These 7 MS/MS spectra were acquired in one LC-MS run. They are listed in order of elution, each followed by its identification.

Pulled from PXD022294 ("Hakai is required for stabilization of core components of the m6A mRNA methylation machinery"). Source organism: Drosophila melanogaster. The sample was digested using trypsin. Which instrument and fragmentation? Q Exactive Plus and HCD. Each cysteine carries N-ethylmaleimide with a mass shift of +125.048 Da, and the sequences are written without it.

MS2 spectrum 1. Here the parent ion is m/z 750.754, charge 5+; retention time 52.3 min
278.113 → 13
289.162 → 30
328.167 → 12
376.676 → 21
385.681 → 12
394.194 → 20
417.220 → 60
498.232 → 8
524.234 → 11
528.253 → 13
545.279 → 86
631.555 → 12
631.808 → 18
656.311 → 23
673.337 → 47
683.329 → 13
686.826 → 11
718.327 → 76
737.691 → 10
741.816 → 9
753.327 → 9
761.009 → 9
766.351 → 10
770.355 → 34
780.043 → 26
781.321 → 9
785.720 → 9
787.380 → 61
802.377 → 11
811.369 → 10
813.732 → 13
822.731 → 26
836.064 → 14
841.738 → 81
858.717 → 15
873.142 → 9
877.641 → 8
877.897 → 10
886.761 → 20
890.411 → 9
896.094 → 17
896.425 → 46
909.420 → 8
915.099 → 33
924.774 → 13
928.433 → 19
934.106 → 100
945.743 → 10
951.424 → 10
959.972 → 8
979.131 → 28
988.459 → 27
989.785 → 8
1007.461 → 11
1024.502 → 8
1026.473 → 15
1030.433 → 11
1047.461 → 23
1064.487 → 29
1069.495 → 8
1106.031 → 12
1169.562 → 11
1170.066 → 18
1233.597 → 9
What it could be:
1. LLQQQHQQQQQQQHHQYQQGYGGYNQQQNR (90%)
Matched intensity: 65%
Peaks accounted for:
278.113  int. YN
289.162  y(2)
385.681  y(6)-NH3 2+
394.194  y(6) 2+
417.220  y(3)
524.234  y(9)-NH3 2+
528.253  y(4)-NH3
545.279  y(4)
656.311  y(5)-NH3
673.337  y(5)
770.355  y(6)-NH3
780.043  b(18) 3+
787.380  y(6)
822.731  b(19) 3+
841.738  b(20) 3+
896.094  b(21) 3+
896.425  b(21) 3+ isotope
915.099  b(22) 3+
934.106  b(23) 3+
959.972  b(15) 2+
988.459  b(24) 3+
1007.461  y(8)
1026.473  b(25) 3+
1047.461  y(9)-NH3
1064.487  y(9)
1169.562  b(18) 2+
1170.066  b(18) 2+ isotope
1233.597  b(19) 2+

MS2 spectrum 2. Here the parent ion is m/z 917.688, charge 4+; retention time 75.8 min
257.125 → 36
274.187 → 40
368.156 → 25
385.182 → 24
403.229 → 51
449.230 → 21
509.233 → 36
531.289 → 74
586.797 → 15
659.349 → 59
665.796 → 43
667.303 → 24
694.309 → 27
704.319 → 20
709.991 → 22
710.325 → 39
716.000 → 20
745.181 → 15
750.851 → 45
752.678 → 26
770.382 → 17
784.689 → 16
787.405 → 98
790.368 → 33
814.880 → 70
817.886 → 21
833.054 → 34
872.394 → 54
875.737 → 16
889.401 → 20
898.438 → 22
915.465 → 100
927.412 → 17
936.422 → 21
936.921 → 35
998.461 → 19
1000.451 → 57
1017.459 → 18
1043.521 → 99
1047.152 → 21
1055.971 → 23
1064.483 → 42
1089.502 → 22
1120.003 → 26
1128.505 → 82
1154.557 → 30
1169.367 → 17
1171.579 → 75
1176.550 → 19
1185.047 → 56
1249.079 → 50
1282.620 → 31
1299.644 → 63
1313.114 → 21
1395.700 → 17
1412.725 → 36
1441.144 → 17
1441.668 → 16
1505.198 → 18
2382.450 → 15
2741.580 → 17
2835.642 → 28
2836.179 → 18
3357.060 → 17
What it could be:
1. GKESTDRDQPSEGIQDQQQQLQQQQQQQEVR (99%)
Matched intensity: 85%
Peaks accounted for:
257.125  int. QQ
274.187  y(2)
385.182  int. QQQ
403.229  y(3)
449.230  y(7)-H2O 2+
509.233  b(9) 2+
531.289  y(4)
659.349  y(5)
665.796  b(12) 2+
667.303  b(18) 3+
694.309  b(13) 2+
709.991  b(19) 3+
710.325  b(19) 3+ isotope
750.851  b(14) 2+
752.678  b(20) 3+
770.382  y(6)-NH3
787.405  y(6)
790.368  b(21) 3+
814.880  b(15) 2+
833.054  b(22) 3+
872.394  b(16) 2+
875.737  b(23) 3+
889.401  b(8)
898.438  y(7)-NH3
915.465  y(7)
927.412  b(17)-H2O 2+
936.422  b(17) 2+
936.921  b(17) 2+ isotope
1000.451  b(18) 2+
1017.459  b(9)
1043.521  y(8)
1055.971  b(19)-NH3 2+
1064.483  b(19) 2+
1120.003  b(20)-NH3 2+
1128.505  b(20) 2+
1154.557  y(9)-NH3
1171.579  y(9)
1176.550  b(21)-NH3 2+
1185.047  b(21) 2+
1249.079  b(22) 2+
1282.620  y(10)-NH3
1299.644  y(10)
1313.114  b(23) 2+
1395.700  y(11)-NH3
1412.725  y(11)
1505.198  b(26) 2+

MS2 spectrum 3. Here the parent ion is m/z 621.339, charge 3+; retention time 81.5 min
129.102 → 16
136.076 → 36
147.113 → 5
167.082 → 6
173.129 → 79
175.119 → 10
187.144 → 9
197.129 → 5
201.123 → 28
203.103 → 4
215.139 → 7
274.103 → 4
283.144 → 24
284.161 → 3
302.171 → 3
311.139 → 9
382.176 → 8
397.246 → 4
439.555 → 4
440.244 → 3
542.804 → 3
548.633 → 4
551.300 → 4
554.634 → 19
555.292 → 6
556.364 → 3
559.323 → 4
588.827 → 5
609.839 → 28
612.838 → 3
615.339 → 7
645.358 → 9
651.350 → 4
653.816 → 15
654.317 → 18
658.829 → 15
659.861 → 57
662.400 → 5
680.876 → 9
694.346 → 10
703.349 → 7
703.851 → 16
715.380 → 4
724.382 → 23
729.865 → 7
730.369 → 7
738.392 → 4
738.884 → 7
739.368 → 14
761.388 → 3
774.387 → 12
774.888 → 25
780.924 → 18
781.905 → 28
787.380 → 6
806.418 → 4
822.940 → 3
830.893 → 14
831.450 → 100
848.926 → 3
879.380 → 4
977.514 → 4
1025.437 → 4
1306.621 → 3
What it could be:
1. TVTIEPHRHEGVFIAR (90%)
Matched intensity: 48%
Peaks accounted for:
173.129  a(2)
175.119  y(1)
187.144  int. TI-CO
197.129  int. TI-H2O
201.123  b(2)
215.139  int. TI
284.161  b(3)-H2O
302.171  b(3)
397.246  b(4)-H2O
542.804  y(9) 2+
554.634  y(14) 3+
615.339  prec-H2O 3+
651.350  y(11)-NH3 2+
659.861  y(11) 2+
662.400  y(6)
715.380  y(12)-H2O 2+
724.382  y(12) 2+
780.924  y(13) 2+
822.940  y(14)-NH3 2+
831.450  y(14) 2+

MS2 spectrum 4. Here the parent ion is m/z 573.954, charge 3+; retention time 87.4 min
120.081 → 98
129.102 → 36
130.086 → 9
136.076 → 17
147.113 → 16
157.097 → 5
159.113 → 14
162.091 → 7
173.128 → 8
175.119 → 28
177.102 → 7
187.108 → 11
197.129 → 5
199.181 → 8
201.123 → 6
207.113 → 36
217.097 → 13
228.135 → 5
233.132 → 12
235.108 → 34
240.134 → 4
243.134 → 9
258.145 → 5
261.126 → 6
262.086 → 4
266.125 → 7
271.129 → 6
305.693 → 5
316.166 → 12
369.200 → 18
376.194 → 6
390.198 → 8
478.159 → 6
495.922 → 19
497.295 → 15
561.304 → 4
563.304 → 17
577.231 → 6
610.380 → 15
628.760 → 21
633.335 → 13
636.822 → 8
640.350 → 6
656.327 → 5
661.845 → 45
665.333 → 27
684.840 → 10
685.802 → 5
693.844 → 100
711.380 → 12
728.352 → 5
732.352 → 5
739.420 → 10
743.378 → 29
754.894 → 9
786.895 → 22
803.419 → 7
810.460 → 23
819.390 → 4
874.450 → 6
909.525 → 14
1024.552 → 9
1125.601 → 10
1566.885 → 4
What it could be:
1. FSVGGM[+15.9949]TDVAEIKGHR (99%)
Matched intensity: 77%
Peaks accounted for:
120.081  imm F
129.102  int. VG-CO
157.097  int. VG
159.113  int. SV-CO
175.119  y(1)
187.108  int. SV
207.113  a(2)
217.097  b(2)-H2O
235.108  b(2)
243.134  int. EI
262.086  int. GGM[+15.9949]
305.693  y(5) 2+
316.166  b(3)-H2O
369.200  y(3)
495.922  y(14) 3+
497.295  y(4)
563.304  y(10) 2+
610.380  y(5)
633.335  y(12)-CH4SO 2+
636.822  y(11) 2+
656.327  y(12)-H2O 2+
661.845  y(13)-CH4SO 2+
665.333  y(12) 2+
684.840  y(13)-H2O 2+
693.844  y(13) 2+
711.380  y(14)-CH4SO 2+
739.420  y(6)
743.378  y(14) 2+
754.894  y(15)-CH4SO 2+
786.895  y(15) 2+
810.460  y(7)
909.525  y(8)
1024.552  y(9)
1125.601  y(10)

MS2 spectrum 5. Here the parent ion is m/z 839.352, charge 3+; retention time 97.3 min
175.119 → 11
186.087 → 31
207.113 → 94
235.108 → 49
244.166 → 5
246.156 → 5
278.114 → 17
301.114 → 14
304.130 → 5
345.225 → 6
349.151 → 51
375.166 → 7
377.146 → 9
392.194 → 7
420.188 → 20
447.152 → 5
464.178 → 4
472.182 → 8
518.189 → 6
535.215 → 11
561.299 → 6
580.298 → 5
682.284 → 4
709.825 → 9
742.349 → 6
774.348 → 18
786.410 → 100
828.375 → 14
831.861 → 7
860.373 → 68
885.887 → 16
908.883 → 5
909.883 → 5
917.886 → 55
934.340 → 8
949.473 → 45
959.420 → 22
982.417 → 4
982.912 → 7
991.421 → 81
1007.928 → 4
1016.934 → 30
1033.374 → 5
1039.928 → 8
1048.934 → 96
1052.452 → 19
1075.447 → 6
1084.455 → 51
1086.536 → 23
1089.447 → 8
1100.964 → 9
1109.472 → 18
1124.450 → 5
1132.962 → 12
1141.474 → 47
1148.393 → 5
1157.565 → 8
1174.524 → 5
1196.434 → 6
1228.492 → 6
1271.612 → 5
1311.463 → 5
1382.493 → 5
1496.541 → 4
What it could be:
1. AYNADFDGDEM[+15.9949]NAHYPQSEVAR (99%)
Matched intensity: 90%
Peaks accounted for:
175.119  y(1)
186.087  int. NA
207.113  a(2)
235.108  b(2)
246.156  y(2)
278.114  int. YN
301.114  int. NAD
345.225  y(3)
349.151  b(3)
392.194  a(4)
420.188  b(4)
464.178  int. YNAD
518.189  b(5)-NH3
535.215  b(5)
561.299  y(5)
682.284  b(6)
709.825  y(12) 2+
742.349  y(13)-CH4SO 2+
774.348  y(13) 2+
786.410  y(7)
828.375  y(15)-CH4SO 2+
831.861  y(14) 2+
860.373  y(15) 2+
885.887  y(16)-CH4SO 2+
908.883  y(16)-H2O 2+
917.886  y(16) 2+
949.473  y(8)
959.420  y(17)-CH4SO 2+
982.417  y(17)-H2O 2+
982.912  y(17)-NH3 2+
991.421  y(17) 2+
1016.934  y(18)-CH4SO 2+
1039.928  y(18)-H2O 2+
1048.934  y(18) 2+
1052.452  y(19)-CH4SO 2+
1075.447  y(19)-H2O 2+
1084.455  y(19) 2+
1086.536  y(9)
1109.472  y(20)-CH4SO 2+
1132.962  y(20)-NH3 2+
1141.474  y(20) 2+
1157.565  y(10)
1271.612  y(11)

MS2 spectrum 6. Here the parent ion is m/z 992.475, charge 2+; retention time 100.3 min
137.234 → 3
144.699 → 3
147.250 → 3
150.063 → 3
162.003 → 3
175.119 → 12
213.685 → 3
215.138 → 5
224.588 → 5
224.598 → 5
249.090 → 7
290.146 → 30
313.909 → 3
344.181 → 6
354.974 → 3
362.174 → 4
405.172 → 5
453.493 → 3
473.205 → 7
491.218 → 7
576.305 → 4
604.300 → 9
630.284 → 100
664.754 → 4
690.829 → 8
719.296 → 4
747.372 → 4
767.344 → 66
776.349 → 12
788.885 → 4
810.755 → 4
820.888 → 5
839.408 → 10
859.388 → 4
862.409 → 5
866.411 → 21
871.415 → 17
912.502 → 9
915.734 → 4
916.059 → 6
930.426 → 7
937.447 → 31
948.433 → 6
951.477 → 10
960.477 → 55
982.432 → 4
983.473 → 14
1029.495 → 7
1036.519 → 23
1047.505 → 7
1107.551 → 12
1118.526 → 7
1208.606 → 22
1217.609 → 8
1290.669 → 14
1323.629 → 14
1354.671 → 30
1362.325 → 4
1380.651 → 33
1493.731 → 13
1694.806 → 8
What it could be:
1. IETM[+15.9949]LGDTAVAVHPQDDR (99%)
Matched intensity: 87%
Peaks accounted for:
175.119  y(1)
215.138  a(2)
249.090  int. TM[+15.9949]
290.146  y(2)
344.181  b(3)
362.174  int. TM[+15.9949]L
405.172  y(3)
473.205  b(4)-H2O
491.218  b(4)
576.305  a(5)
604.300  b(5)
630.284  y(5)
690.829  y(13) 2+
747.372  y(14) 2+
767.344  y(6)
776.349  b(7)
788.885  y(15)-CH4SO 2+
820.888  y(15) 2+
839.408  y(16)-CH4SO 2+
859.388  b(8)-H2O
862.409  y(16)-H2O 2+
866.411  y(7)
871.415  y(16) 2+
930.426  b(9)-H2O
937.447  y(8)
948.433  b(9)
960.477  prec-CH4SO 2+
983.473  prec-H2O 2+
1029.495  b(10)-H2O
1036.519  y(9)
1047.505  b(10)
1107.551  y(10)
1208.606  y(11)
1217.609  b(12)
1290.669  b(13)-CH4SO
1323.629  y(12)
1354.671  b(13)
1380.651  y(13)
1493.731  y(14)
1694.806  b(16)

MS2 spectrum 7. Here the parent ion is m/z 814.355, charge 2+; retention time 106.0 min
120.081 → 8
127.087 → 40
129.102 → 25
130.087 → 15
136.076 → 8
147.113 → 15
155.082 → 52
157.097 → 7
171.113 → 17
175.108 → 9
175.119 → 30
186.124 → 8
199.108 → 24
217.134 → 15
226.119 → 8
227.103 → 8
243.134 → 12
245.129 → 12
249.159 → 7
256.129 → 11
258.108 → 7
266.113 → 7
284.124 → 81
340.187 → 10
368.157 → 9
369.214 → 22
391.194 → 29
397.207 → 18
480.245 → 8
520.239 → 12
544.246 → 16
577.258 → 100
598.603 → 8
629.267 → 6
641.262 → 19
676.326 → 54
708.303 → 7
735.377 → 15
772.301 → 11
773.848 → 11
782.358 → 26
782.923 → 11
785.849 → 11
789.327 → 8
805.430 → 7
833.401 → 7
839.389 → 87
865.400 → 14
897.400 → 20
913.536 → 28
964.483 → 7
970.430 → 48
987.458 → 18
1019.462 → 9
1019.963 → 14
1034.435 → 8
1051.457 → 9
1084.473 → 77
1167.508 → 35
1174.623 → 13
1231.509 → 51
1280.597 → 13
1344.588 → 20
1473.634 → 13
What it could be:
1. GPELM[+15.9949]NMYVGESER (99%)
Matched intensity: 77%
Peaks accounted for:
127.087  a(2)
129.102  int. VG-CO
136.076  imm Y
155.082  b(2)
157.097  int. VG
175.119  y(1)
199.108  int. PE-CO
227.103  int. PE
243.134  int. EL
256.129  a(3)
266.113  b(3)-H2O
284.124  b(3)
340.187  int. PEL
369.214  a(4)
391.194  y(3)
397.207  b(4)
480.245  b(5)-CH4SO
520.239  y(4)
544.246  b(5)
577.258  y(5)
641.262  b(6)-NH3
676.326  y(6)
772.301  b(7)-NH3
782.358  prec-CH4SO 2+
785.849  y(13) 2+
789.327  b(7)
839.389  y(7)
970.430  y(8)
987.458  b(9)-CH4SO
1034.435  b(9)-NH3
1051.457  b(9)
1084.473  y(9)
1167.508  y(10)-CH4SO
1231.509  y(10)
1280.597  y(11)-CH4SO
1344.588  y(11)
1473.634  y(12)